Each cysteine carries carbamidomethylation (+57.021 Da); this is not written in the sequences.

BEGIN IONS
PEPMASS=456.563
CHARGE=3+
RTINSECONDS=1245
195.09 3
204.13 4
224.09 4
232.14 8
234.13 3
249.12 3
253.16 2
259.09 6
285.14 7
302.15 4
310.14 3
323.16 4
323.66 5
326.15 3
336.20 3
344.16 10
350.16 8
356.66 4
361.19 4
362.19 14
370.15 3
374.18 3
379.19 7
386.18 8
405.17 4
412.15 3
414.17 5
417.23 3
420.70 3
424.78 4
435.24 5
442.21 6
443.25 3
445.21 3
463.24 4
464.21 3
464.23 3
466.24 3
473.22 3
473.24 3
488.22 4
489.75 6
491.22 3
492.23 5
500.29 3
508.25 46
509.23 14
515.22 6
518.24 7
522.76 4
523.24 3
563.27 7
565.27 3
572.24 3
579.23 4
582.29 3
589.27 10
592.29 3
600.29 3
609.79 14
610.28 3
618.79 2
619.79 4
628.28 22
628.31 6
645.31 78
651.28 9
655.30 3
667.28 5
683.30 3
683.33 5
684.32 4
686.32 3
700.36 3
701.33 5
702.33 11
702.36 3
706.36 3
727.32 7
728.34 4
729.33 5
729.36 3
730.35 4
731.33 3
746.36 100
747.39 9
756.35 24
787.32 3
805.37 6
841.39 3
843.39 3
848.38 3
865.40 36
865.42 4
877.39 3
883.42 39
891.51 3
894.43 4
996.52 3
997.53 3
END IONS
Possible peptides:
* IEEIHTHFEGR: 99%
Elemental formula: C60H90N18O19 | Theoretical neutral mass: 1366.6630 Da | Explained intensity: 56% | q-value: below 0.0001 | Observed mass: 1366.667 Da
Peak assignments: 232.14: y2, 259.09: internal EE, 323.16: y5^2, 344.16: y3-17, 361.19: y3, 362.19: b6^2, 386.18: internal THF, 442.21: y7^2, 489.75: y8-18^2, 491.22: y4-17, 508.25: y4, 509.23: internal EEIH, 515.22: internal THFE, 523.24: internal HTHF, 563.27: y9^2, 618.79: y10-18^2, 628.28: y5-17, 645.31: y5, 728.34: y6-18, 729.33: y6-17, 746.36: y6, 865.40: y7-18, 883.42: y7

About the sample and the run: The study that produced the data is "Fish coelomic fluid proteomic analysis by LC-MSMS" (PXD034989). Protease: trypsin. Mass spectrometer: timsTOF Pro.